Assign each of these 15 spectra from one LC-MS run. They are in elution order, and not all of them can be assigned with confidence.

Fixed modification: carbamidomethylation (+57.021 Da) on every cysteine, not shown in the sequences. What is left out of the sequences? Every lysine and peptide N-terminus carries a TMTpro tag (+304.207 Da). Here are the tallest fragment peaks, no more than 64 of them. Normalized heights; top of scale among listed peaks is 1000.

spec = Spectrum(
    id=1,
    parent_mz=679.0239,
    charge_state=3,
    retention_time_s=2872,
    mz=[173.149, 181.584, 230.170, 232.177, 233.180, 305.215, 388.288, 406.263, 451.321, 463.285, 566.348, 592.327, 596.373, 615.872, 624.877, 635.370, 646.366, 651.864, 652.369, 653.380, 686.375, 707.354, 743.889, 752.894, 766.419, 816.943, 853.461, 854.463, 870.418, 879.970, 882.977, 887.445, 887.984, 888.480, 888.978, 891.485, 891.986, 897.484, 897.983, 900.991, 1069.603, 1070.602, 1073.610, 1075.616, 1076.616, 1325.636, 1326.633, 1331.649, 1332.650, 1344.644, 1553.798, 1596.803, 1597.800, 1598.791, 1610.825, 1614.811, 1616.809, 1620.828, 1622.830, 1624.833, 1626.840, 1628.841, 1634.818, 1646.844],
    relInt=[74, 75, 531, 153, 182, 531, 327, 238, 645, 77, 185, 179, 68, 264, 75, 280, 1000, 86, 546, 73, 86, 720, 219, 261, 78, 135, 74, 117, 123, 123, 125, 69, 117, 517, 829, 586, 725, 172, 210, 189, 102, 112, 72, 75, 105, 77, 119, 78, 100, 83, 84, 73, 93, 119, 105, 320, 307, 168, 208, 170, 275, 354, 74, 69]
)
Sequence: TGEDYKS(ph)DK, very strong, 99%
Modified residues: phosphorylation on S7
Chemical formula: C67[13C]21H143N14[15N]6O31P
Measured neutral mass: 2034.050 Da
Assignments:
cleaved tag: 305.215
b1: 406.263
y1: 451.321
b2: 463.285
y2: 566.348
b3: 592.327
y5-H3PO4++: 615.872
y3-H3PO4: 635.370
precursor-H3PO4+++: 646.366
b6++: 651.864
b7-H3PO4++: 686.375
b4: 707.354
b8-H3PO4++: 743.889
y8-H3PO4++: 766.419
b5: 870.418

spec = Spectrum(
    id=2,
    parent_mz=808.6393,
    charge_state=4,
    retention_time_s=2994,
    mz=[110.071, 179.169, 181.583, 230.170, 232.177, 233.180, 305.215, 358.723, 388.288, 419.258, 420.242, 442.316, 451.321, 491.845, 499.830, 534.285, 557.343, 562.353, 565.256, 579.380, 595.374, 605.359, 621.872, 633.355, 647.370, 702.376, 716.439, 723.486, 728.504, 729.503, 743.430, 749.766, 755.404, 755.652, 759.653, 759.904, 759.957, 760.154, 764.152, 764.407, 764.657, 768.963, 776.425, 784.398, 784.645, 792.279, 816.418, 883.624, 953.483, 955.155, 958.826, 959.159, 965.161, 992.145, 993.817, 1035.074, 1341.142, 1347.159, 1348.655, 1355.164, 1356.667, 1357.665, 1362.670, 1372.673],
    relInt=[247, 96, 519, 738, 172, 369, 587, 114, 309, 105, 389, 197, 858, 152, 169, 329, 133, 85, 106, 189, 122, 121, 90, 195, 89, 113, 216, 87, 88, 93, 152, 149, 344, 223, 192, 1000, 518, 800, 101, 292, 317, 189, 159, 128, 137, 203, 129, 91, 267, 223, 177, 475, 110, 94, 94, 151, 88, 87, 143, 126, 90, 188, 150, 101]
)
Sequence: DNVS(ph)NES(ph)NSKCDDDKK, weak, 55%; DNVS(ph)NESNS(ph)KCDDDKK, very weak, 35%; DNVSNES(ph)NS(ph)KCDDDKK, very weak, 10%
Measured neutral mass: 3230.528 Da
Assignments (best match):
cleaved tag: 305.215
b1: 420.242
y2++: 442.316
y1: 451.321
y3++: 499.830
b2: 534.285
y4++: 557.343
a3: 605.359
b3: 633.355
b4-H3PO4: 702.376
b5-H3PO4: 816.418
y2: 883.624
y15-H3PO4++: 1357.665

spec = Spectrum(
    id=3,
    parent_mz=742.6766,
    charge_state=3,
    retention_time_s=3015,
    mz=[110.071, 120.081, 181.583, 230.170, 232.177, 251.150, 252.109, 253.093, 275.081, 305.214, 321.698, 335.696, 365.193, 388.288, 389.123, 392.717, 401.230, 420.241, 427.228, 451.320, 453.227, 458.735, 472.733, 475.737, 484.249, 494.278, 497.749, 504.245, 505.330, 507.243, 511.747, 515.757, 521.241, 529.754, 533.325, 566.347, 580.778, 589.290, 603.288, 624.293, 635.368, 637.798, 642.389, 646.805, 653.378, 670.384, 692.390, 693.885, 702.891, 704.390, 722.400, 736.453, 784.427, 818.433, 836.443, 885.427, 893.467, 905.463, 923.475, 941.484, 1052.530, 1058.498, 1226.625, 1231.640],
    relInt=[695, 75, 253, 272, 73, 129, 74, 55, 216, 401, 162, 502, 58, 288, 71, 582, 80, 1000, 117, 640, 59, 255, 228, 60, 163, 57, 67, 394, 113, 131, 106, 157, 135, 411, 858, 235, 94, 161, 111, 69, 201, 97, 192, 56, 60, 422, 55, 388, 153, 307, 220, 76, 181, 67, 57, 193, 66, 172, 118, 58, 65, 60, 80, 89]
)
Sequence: DLHNCNFSNS(ph)SDK, moderate, 75%; DLHNCNFSNSS(ph)DK, very weak, 20%
Measured neutral mass: 2225.008 Da
Assignments (best match):
imm(H): 110.071
imm(F): 120.081
int LH: 251.150
int HN: 252.109
int NC: 275.081
cleaved tag: 305.214
b3++: 335.696
int LHN: 365.193
int NCN: 389.123
b4++: 392.717
b1: 420.241
y1: 451.320
b5++: 472.733
a2: 505.330
b6-NH3++: 521.241
b6++: 529.754
b2: 533.325
y2: 566.347
b7++: 603.288
y3-H2O: 635.368
b8-H2O++: 637.798
a3: 642.389
b8++: 646.805
y3: 653.378
b3: 670.384
y4-H3PO4: 722.400
b4: 784.427
y5-H3PO4: 836.443
y6-H3PO4: 923.475
b6: 1058.498

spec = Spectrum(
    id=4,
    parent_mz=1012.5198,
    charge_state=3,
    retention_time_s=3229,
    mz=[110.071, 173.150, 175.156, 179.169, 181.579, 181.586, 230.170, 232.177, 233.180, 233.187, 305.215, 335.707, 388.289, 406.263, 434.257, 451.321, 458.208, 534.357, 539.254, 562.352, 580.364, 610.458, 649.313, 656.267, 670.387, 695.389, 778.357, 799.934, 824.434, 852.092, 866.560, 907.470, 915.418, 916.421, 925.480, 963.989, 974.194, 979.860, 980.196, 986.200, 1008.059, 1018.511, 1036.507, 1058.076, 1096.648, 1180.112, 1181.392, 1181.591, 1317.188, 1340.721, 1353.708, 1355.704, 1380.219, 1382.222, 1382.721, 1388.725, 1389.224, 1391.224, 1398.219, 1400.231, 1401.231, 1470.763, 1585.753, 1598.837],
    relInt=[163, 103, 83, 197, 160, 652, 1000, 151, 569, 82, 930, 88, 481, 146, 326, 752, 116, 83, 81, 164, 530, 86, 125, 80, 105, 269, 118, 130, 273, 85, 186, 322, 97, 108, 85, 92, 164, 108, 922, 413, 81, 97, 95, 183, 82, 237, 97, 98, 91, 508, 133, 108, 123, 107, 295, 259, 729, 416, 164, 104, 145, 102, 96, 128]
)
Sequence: EKTEEDEEKT(ph)EDEK, very strong, 99%
Modified residues: phosphorylation on T10
Chemical formula: C101[13C]28H212N21[15N]8O50P
Measured neutral mass: 3034.538 Da
Assignments:
cleaved tag: 305.215
a1: 406.263
b1: 434.257
y1: 451.321
y2-H2O: 562.352
y2: 580.364
y6-H3PO4++: 670.387
y3: 695.389
y4: 824.434
b2: 866.560
y5-H3PO4: 907.470
precursor-H3PO4+++: 979.860
y12-H3PO4++: 1036.507
b4: 1096.648
b6: 1340.721

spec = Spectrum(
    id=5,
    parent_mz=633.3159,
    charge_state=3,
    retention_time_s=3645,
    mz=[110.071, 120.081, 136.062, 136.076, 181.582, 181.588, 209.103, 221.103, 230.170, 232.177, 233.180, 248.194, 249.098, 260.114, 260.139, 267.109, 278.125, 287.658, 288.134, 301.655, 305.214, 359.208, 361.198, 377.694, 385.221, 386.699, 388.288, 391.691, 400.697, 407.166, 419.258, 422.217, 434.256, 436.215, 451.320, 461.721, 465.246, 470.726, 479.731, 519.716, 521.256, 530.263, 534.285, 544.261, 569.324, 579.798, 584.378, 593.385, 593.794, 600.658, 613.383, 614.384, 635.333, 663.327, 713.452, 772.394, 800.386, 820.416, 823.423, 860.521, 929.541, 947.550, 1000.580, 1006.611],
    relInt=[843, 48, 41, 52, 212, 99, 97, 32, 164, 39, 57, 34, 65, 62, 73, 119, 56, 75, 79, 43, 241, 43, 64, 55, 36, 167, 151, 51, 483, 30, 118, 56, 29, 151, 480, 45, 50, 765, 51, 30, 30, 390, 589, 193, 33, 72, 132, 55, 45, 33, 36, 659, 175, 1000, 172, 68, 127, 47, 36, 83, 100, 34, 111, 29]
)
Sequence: NDEHAS(ph)FVYK, very strong, 99%
Modified residues: phosphorylation on S6
Chemical formula: C70[13C]14H127N16[15N]4O27P
Measured neutral mass: 1896.926 Da
Assignments:
imm(H): 110.071
imm(F): 120.081
imm(Y): 136.076
int HA: 209.103
int EH-H2O: 249.098
int EH: 267.109
cleaved tag: 305.214
b4-H2O++: 391.691
b4++: 400.697
b1: 419.258
b5++: 436.215
y1: 451.320
b6-H3PO4++: 470.726
b6++: 519.716
b2: 534.285
b7-H3PO4++: 544.261
y7-H3PO4++: 569.324
b8-H3PO4++: 593.794
precursor-H3PO4+++: 600.658
y2: 614.384
a3: 635.333
b3: 663.327
y3: 713.452
a4: 772.394
b4: 800.386
y4: 860.521
y5-H3PO4: 929.541
y6-H3PO4: 1000.580

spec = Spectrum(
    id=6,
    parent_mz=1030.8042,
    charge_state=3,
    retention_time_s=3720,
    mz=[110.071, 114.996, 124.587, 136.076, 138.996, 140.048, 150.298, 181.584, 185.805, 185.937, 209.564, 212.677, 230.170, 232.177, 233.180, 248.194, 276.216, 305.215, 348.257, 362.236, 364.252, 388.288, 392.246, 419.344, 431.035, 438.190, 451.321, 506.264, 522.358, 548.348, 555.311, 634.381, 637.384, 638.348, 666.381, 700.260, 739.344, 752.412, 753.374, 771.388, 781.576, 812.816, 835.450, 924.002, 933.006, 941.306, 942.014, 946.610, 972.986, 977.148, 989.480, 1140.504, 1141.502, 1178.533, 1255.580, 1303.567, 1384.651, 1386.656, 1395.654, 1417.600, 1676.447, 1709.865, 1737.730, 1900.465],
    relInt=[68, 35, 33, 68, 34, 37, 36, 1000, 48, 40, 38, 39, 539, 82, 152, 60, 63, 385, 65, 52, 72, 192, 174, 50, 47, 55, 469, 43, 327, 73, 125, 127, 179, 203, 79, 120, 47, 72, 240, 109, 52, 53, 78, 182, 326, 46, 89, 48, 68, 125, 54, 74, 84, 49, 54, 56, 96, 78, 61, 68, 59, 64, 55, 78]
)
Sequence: SYT(ph)DEEEYNEDKM(ox)DDAK, very strong, 98%
Modified residues: phosphorylation on T3 and oxidation on M13
Chemical formula: C109[13C]21H200N23[15N]6O52PS
Measured neutral mass: 3089.391 Da
Assignments:
imm(Y): 136.076
cleaved tag: 305.215
a1: 364.252
b1: 392.246
y1: 451.321
y2: 522.358
b2: 555.311
y6-CH4SO++: 634.381
y3: 637.384
b3-H3PO4: 638.348
y6++: 666.381
y4: 752.412
b4-H3PO4: 753.374
y5-CH4SO: 835.450
b7-H3PO4: 1140.504
b7-H3PO4 isotope: 1141.502
b14-H3PO4++: 1178.533
b8-H3PO4: 1303.567
b9-H3PO4: 1417.600

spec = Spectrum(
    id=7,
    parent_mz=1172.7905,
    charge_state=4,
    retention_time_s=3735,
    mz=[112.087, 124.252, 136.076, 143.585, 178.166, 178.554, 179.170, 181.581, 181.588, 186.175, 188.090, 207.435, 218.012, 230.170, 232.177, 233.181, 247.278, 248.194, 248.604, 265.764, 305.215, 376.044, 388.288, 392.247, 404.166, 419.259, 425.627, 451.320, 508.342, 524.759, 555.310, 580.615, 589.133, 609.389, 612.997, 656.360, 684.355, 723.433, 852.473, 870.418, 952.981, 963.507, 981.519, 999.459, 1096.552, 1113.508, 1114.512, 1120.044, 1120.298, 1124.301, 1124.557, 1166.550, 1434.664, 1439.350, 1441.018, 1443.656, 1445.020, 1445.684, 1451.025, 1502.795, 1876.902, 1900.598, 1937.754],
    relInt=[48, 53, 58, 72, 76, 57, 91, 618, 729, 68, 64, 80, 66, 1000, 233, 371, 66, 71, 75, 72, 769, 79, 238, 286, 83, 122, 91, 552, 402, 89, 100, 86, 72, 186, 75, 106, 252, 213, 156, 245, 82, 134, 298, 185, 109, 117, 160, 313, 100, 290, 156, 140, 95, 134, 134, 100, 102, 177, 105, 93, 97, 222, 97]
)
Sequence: SYEGEENTGKSNEGEENT(ph)GKS(ph)YEDEENTGK, very weak, 25%; SYEGEENTGKSNEGEENTGKS(ph)Y(ph)EDEENTGK, very weak, 15%; SYEGEENTGKS(ph)NEGEENTGKS(ph)YEDEENTGK, very weak, 10%; SYEGEENTGKSNEGEENT(ph)GKSY(ph)EDEENTGK, very weak, 10%
Measured neutral mass: 4687.133 Da
Assignments (best match):
imm(Y): 136.076
cleaved tag: 305.215
b1: 392.247
y1: 451.320
y2: 508.342
b2: 555.310
y3: 609.389
a3: 656.360
b3: 684.355
y4: 723.433
y5: 852.473
b5: 870.418
b12++: 952.981
y6-H2O: 963.507
y6: 981.519
b6: 999.459
y7: 1096.552
b7: 1113.508
b7 isotope: 1114.512
b16-NH3++: 1166.550

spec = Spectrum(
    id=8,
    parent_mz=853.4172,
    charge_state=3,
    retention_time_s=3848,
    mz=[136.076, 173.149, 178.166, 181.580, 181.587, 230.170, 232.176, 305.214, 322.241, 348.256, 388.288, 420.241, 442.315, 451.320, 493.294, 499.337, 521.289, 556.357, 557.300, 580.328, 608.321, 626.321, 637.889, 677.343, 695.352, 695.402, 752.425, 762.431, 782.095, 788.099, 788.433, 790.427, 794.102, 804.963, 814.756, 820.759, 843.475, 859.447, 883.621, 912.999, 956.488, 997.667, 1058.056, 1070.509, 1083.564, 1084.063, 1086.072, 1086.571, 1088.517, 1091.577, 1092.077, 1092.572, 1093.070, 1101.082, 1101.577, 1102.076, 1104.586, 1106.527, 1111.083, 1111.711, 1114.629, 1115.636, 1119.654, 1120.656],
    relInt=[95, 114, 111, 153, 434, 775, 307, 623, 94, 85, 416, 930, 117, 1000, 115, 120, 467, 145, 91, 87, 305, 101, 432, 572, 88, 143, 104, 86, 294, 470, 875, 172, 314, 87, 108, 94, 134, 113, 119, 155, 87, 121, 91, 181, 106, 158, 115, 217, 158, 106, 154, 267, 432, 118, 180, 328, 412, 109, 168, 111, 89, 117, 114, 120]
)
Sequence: DTSS(ph)IS(ph)NDYNNKK, very strong, 98%
Modified residues: phosphorylation on S4 and phosphorylation on S6
Chemical formula: C84[13C]21H173N21[15N]6O41P2
Measured neutral mass: 2557.230 Da
Assignments:
imm(Y): 136.076
cleaved tag: 305.214
b1: 420.241
y2++: 442.315
y1: 451.320
a2: 493.294
y3++: 499.337
b2: 521.289
y4++: 556.357
a3: 580.328
b3: 608.321
y5++: 637.889
b4-H3PO4: 677.343
y6++: 695.402
y7++: 752.425
b5-H3PO4: 790.427
precursor-H3PO4+++: 820.759
y9-H3PO4++: 843.475
y2: 883.621
y3: 997.667
y4: 1111.711

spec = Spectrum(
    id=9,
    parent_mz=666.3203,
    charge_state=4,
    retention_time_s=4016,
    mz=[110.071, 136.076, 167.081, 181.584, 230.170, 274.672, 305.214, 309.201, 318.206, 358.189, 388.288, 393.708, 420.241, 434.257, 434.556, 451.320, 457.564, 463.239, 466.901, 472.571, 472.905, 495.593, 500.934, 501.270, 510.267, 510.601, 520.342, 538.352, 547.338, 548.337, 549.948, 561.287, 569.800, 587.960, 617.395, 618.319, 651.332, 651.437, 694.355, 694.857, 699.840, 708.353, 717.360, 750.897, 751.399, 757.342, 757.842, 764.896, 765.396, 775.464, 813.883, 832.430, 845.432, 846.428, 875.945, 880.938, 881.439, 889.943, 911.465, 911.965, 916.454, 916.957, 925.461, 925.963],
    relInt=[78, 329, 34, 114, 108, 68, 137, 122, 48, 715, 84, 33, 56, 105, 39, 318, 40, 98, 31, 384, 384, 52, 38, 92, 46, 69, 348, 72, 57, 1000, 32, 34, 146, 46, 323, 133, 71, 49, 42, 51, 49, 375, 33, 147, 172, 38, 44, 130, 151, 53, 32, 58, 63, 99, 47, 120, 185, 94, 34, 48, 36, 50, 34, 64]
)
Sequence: EIS(ph)NDRHYNLYSAPS(ph)K, very strong, 99%
Modified residues: phosphorylation on S3 and phosphorylation on S15
Chemical formula: C98[13C]14H176N26[15N]4O40P2
Measured neutral mass: 2661.252 Da
Assignments:
imm(H): 110.071
imm(Y): 136.076
cleaved tag: 305.214
y3-H3PO4++: 309.201
y3++: 358.189
y4++: 393.708
b1: 434.257
y1: 451.320
b6-H3PO4++: 501.270
y2-H3PO4: 520.342
b2: 547.338
b7-H3PO4++: 569.800
y3-H3PO4: 617.395
y2: 618.319
b8-H3PO4++: 651.332
b9-H3PO4++: 708.353
b9++: 757.342
b9++ isotope: 757.842
b10-H3PO4++: 764.896
b10-H3PO4++ isotope: 765.396
y5-H3PO4: 775.464
b10++: 813.883
b5-H3PO4: 845.432
b11-H3PO4++: 846.428
b12-H3PO4++: 889.943
b13-H3PO4++: 925.461
b13-H3PO4++ isotope: 925.963

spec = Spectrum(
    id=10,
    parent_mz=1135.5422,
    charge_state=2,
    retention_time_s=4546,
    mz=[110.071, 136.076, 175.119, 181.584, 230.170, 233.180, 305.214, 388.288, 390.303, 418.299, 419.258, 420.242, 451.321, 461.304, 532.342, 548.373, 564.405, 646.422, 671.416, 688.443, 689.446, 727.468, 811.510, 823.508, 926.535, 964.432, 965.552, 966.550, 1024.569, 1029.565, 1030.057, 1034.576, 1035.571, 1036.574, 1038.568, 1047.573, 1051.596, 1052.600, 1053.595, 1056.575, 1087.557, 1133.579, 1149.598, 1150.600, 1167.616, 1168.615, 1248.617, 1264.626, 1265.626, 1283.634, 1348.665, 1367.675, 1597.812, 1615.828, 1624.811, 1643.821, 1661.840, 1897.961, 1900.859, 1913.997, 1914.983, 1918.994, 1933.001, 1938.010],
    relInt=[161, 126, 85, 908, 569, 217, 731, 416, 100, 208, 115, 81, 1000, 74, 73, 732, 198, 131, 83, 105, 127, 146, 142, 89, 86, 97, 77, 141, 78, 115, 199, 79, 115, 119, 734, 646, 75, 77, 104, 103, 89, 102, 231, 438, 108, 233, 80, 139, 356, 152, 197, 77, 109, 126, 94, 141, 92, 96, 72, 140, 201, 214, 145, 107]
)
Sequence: INRYNS(ph)DDT(ph)YIK, strong, 90%; INRYNSDDT(ph)Y(ph)IK, very weak, 5%
Modified residues: phosphorylation on S6 and phosphorylation on T9
Chemical formula: C81[13C]14H152N20[15N]4O35P2
Measured neutral mass: 2269.070 Da
Assignments (best match):
imm(Y): 136.076
cleaved tag: 305.214
a1: 390.303
b1: 418.299
y1: 451.321
b2: 532.342
y2: 564.405
b3-NH3: 671.416
b3: 688.443
y3: 727.468
b5: 965.552
b6-H3PO4: 1034.576
b7-H3PO4: 1149.598
b8-H3PO4: 1264.626

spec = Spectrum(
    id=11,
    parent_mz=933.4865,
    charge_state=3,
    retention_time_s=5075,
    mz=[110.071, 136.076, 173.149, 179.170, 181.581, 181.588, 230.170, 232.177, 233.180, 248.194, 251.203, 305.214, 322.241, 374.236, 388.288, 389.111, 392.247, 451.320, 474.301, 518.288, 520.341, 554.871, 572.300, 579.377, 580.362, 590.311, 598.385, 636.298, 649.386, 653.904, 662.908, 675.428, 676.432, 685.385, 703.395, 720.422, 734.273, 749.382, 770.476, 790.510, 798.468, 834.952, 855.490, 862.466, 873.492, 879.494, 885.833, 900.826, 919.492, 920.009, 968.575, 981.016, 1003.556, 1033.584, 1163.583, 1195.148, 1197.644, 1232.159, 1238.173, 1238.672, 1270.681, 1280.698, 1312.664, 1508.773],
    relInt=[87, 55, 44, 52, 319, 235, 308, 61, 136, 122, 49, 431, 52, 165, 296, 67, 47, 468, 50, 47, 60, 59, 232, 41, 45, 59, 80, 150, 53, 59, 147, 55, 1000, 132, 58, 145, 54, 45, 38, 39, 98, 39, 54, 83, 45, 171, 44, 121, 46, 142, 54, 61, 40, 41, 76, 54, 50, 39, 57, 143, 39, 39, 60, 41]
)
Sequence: S(ph)M(ox)DLIGLNDDESKPQK, very strong, 99%
Modified residues: phosphorylation on S1 and oxidation on M2
Chemical formula: C98[13C]21H200N23[15N]6O42PS
Measured neutral mass: 2797.438 Da
Assignments:
cleaved tag: 305.214
y1: 451.320
y4++: 554.871
y2: 579.377
y5++: 598.385
b3-H3PO4: 636.298
int ESK: 649.386
y6-H2O++: 653.904
y6++: 662.908
y3: 676.432
y7++: 720.422
b3: 734.273
b4-H3PO4: 749.382
y9++: 834.952
b5-H3PO4: 862.466
precursor-H3PO4+++: 900.826
b6-H3PO4: 919.492
y11++: 920.009

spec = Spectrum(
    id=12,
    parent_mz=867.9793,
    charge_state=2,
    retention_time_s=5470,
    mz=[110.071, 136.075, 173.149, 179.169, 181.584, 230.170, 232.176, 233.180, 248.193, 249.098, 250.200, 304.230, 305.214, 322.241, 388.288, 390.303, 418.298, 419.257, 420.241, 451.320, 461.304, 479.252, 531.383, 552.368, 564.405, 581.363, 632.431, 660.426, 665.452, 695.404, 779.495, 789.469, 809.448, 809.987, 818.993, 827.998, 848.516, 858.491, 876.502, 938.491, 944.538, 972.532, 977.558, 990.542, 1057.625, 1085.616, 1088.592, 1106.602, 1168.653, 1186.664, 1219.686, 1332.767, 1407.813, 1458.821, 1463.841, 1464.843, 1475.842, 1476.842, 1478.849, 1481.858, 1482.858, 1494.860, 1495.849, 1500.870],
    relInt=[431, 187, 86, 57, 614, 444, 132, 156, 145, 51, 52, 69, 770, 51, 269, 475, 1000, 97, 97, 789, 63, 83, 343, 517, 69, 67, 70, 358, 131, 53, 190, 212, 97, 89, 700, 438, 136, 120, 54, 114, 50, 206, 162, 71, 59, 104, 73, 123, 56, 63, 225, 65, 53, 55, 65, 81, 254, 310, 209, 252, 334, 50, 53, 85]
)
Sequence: ILEES(ph)NITK, very strong, 99%
Modified residues: phosphorylation on S5
Chemical formula: C61[13C]14H130N13[15N]4O26P
Measured neutral mass: 1733.944 Da
Assignments:
cleaved tag: 305.214
a1: 390.303
b1: 418.298
y1: 451.320
b2: 531.383
y2: 552.368
a3: 632.431
b3: 660.426
y3: 665.452
y4: 779.495
b4: 789.469
precursor-H3PO4++: 818.993
y5-H3PO4: 848.516
b5-H3PO4: 858.491
b6-H3PO4: 972.532
y6-H3PO4: 977.558
b7-H3PO4: 1085.616
y7-H3PO4: 1106.602
b8-H3PO4: 1186.664
y8-H3PO4: 1219.686

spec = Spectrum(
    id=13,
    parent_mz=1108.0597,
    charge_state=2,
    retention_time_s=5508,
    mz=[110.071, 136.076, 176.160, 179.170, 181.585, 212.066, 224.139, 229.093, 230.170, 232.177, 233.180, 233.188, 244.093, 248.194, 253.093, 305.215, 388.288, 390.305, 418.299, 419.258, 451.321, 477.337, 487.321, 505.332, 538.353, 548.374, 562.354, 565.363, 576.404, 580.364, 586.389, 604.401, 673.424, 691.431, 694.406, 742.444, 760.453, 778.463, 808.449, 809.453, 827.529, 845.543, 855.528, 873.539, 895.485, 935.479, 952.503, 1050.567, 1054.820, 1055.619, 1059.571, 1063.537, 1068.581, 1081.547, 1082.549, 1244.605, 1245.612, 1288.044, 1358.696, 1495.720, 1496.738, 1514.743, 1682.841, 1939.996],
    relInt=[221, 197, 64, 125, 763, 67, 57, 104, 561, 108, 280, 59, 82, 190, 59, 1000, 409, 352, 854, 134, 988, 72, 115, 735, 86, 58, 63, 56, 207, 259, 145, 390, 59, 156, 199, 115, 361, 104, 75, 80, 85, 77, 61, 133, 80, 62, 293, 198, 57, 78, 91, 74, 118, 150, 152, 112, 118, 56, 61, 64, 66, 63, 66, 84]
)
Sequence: LSVSS(ph)IYEGSNNEK, very strong, 98%
Modified residues: phosphorylation on S5
Chemical formula: C80[13C]14H154N19[15N]4O35P
Measured neutral mass: 2214.105 Da
Assignments:
imm(Y): 136.076
int NN: 229.093
int NE: 244.093
cleaved tag: 305.215
a1: 390.305
b1: 418.299
y1: 451.321
a2: 477.337
b2-H2O: 487.321
b2: 505.332
y2-H2O: 562.354
a3: 576.404
y2: 580.364
b3-H2O: 586.389
b3: 604.401
b4-H2O: 673.424
b4: 691.431
y3: 694.406
b5-H3PO4: 760.453
y4: 808.449
b6-H3PO4: 873.539
y5: 895.485
y6-NH3: 935.479
y6: 952.503
y7-H2O: 1063.537
y7: 1081.547
y7 isotope: 1082.549
y8: 1244.605
b8-H2O: 1245.612

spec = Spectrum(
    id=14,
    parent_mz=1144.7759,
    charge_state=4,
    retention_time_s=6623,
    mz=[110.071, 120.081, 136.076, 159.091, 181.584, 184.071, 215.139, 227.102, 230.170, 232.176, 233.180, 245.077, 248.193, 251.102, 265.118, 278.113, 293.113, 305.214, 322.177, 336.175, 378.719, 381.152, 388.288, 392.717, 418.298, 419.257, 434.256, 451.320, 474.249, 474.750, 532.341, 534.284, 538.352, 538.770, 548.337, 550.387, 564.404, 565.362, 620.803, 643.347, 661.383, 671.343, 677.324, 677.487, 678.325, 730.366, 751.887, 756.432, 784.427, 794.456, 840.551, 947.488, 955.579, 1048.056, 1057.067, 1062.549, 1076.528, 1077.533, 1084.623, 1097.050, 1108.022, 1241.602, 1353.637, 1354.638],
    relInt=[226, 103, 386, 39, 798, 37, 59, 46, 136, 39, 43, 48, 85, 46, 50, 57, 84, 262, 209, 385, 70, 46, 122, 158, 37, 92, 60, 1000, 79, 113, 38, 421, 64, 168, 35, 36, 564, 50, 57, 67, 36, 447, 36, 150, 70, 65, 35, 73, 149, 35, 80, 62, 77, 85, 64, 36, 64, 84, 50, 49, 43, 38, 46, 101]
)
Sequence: NDHIYEYNPEM(ox)NS(ph)QNINEHNEEYTLEDYIIK, weak, 45%; NDHIYEYNPEM(ox)NSQNINEHNEEYT(ph)LEDYIIK, very weak, 30%; NDHIYEYNPEM(ox)NSQNINEHNEEY(ph)TLEDYIIK, very weak, 15%
Measured neutral mass: 4575.074 Da
Assignments (best match):
imm(H): 110.071
imm(Y): 136.076
int TL: 215.139
int PE: 227.102
int ED: 245.077
int YT: 265.118
int YN: 278.113
int YE: 293.113
cleaved tag: 305.214
b3++: 336.175
int NEH: 381.152
b4++: 392.717
b1: 419.257
y1: 451.320
b5++: 474.249
b2: 534.284
b6++: 538.770
y2: 564.404
a3: 643.347
b3: 671.343
b8++: 677.324
y3: 677.487
a4: 756.432
b4: 784.427
y4: 840.551
b5: 947.488
y5: 955.579
b6: 1076.528
b6 isotope: 1077.533
y6: 1084.623
b8: 1353.637

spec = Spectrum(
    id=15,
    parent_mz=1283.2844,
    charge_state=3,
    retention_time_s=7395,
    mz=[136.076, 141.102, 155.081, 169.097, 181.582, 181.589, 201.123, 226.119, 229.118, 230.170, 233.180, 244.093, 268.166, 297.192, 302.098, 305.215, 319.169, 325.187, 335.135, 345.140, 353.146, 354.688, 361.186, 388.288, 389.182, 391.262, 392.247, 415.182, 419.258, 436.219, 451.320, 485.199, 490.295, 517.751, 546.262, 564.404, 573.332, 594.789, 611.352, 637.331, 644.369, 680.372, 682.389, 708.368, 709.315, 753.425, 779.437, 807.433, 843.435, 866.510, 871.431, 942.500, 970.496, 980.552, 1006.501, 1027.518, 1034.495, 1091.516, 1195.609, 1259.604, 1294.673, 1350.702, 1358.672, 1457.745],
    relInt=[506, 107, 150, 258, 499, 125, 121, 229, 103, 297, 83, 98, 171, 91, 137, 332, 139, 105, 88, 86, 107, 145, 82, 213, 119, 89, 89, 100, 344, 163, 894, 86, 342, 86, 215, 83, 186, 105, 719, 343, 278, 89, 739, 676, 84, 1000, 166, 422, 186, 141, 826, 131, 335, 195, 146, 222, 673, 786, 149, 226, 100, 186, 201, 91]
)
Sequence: NAM(ox)AYYGPAVVTANGELDIEAS(ph)TENIAACK, weak, 60%; NAM(ox)AYYGPAVVTANGELDIEAST(ph)ENIAACK, very weak, 35%
Measured neutral mass: 3846.831 Da
Assignments (best match):
imm(Y): 136.076
int PA-CO: 141.102
int GP: 155.081
int PA: 169.097
int VT: 201.123
int GPA: 226.119
int LD: 229.118
int EN: 244.093
int PAV: 268.166
cleaved tag: 305.215
int GPAV: 325.187
int TEN: 345.140
int YGPA: 389.182
a1: 391.262
int GELD: 415.182
b1: 419.258
y1: 451.320
b2: 490.295
b3-CH4SO: 573.332
y2: 611.352
b3: 637.331
b4-CH4SO: 644.369
a4: 680.372
y3: 682.389
b4: 708.368
y4: 753.425
b5-CH4SO: 807.433
a5: 843.435
y5: 866.510
b5: 871.431
b6-CH4SO: 970.496
y6: 980.552
a6: 1006.501
b7-CH4SO: 1027.518
b6: 1034.495
b7: 1091.516
b9-CH4SO: 1195.609
b9: 1259.604
b10-CH4SO: 1294.673
y10-H3PO4: 1350.702
b10: 1358.672
b11: 1457.745

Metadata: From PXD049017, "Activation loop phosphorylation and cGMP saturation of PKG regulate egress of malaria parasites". The sample was obtained from Plasmodium falciparum 3D7. The study examines how stimulation loop phosphorylation (T695) and cGMP binding regulate the Plasmodium falciparum cGMP-dependent protein kinase PKG during egress. Schizonts from a PKG-GFP control line and rapamycin-treated T695A and T695E mutant lines were synchronised with compound 2, released for 15 minutes, and profiled by TMTpro 18-plex phosphoproteomics. All conditions are mixed in each run. Saponin-lysed schizonts, urea extraction, LysC/trypsin digestion, TMTpro 18-plex labelling, SMOAC (TiO2 and Fe-NTA) phosphopeptide enrichment, high-pH reversed-phase fractionation; nanoLC on 50 cm EASY-Spray column, Orbitrap DDA with HCD MS2 and SPS MS3. Digestion of the proteins employed trypsin. The instrument was Orbitrap Eclipse, and the fragmentation method was HCD.